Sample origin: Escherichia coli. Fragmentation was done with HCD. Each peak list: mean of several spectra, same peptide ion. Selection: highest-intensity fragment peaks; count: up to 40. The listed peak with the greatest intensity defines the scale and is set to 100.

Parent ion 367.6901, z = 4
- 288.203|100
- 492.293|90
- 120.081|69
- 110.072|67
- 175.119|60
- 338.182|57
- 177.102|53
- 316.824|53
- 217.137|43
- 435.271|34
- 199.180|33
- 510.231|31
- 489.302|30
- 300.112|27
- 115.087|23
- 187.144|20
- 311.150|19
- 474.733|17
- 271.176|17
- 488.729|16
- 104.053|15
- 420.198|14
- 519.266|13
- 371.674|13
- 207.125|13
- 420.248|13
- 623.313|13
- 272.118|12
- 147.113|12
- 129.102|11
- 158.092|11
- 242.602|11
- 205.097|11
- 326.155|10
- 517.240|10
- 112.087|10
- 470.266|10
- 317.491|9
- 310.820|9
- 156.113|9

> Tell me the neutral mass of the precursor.
Using (m/z − 1.00728) × 4, the mass is 1466.731 Da.

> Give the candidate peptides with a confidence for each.
C(pyrocam)RQTGRPHGFLR
Est. probability: 0.99
Could also be: nothing close

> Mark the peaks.
110.07: H immonium
112.09: R-NH3 immonium
120.08: F immonium
158.09: y1-NH3+
175.12: y1+
177.10: internal-GF-CO
205.10: internal-GF
271.18: y2-NH3+
272.12: a2+
288.20: y2+
300.11: b2+
326.16: b8+++
371.67: b6++
420.20: b7++
435.27: y3+
470.27: y8++
488.73: b8++
492.29: y4+
517.24: b9++